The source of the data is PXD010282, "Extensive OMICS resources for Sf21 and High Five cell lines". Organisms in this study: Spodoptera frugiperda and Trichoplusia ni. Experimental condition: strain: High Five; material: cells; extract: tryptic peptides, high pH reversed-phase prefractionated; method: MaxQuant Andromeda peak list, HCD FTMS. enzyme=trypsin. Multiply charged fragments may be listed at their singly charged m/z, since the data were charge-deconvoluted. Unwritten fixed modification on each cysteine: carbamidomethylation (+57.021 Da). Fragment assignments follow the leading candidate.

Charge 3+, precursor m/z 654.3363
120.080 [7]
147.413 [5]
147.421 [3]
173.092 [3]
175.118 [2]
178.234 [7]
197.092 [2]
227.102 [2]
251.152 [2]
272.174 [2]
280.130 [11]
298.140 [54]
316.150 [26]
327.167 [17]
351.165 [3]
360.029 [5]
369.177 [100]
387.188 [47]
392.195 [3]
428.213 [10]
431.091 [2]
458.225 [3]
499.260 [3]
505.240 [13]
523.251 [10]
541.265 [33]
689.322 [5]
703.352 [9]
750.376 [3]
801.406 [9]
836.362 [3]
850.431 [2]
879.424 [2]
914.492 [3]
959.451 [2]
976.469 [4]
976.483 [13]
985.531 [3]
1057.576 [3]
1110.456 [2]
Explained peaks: 175.118 is y1, 750.376 is y7, 879.424 is y8, 976.469 is y9, 801.406 is b7, 914.492 is b8, 985.531 is b9, 959.451 is y9-NH3, 120.080 is b2-NH3++
Top candidate: VRSEESLLAPETTTNSAR
How sure: highly likely
Also possible: nothing close
Formula: C80H137N25O32; Calculated monoisotopic mass: 1959.9861 Da; Explained intensity: 8%; Bonds covered: 6 of 17; Protein match: ADP-ribosyl cyclase/cyclic ADP-ribose hydrolase (LOC113505767, A0A7E5WU66); Position in protein: 121-138; Organism: Trichoplusia ni; Neutral mass: 1959.987 Da; Stretches of unproven order: V1-L7, T12-A17